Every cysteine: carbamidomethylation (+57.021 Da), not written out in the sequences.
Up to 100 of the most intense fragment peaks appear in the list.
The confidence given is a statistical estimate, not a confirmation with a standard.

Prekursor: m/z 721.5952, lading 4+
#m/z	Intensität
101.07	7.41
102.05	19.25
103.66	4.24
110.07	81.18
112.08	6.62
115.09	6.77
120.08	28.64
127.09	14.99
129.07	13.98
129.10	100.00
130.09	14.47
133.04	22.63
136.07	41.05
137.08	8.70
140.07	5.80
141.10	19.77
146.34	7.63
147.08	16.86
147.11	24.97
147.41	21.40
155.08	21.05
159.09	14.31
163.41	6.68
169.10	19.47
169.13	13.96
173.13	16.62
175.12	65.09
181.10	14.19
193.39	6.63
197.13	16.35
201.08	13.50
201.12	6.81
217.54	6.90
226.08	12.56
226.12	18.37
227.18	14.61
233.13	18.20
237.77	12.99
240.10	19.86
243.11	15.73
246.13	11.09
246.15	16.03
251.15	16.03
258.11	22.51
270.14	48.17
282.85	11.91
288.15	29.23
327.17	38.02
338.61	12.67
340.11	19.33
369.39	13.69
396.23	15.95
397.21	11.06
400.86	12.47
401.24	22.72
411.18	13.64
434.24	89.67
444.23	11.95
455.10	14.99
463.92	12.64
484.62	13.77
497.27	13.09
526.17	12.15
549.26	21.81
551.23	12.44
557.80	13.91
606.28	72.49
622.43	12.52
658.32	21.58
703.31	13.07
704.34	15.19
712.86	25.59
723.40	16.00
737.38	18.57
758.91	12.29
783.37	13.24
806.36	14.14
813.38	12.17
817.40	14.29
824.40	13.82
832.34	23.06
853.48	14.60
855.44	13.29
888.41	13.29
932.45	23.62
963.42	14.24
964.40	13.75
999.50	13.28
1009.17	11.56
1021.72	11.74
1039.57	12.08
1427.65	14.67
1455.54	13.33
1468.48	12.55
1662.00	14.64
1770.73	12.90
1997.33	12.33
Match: SSLLIHKHLCHFCTSVNQDGDSTAR
ID confidence: fairly confident
Molecular formula: C120H191N39O40S2 | Calculated monoisotopic mass: 2882.3552 Da | Mass error: -1.2 ppm | Matched intensity: 32% | Backbone bonds with an ion: 10 of 24 | Observed mass: 2882.352 Da | Order not shown by the fragments: S1-L3, I5-F12, T14-V16, N17-D19, S22-T23
Annotation: 101.07 [imm(Q)]; 110.07 [imm(H)]; 120.08 [imm(F)]; 133.04 [imm(C(cam))]; 147.08 [a2]; 175.12 [y1]; 246.15 [y2]; 270.14 [b3-H2O]; 288.15 [b3]; 401.24 [b4]; 434.24 [y4]; 549.26 [y5]; 606.28 [y6]; 737.38 [b12(2+)]; 817.40 [b13(2+)]; 832.34 [y8-NH3]; 963.42 [y9]

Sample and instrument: The sample: run type: standard. Fragmentation was done with HCD. Origin: chemical peptide synthesis.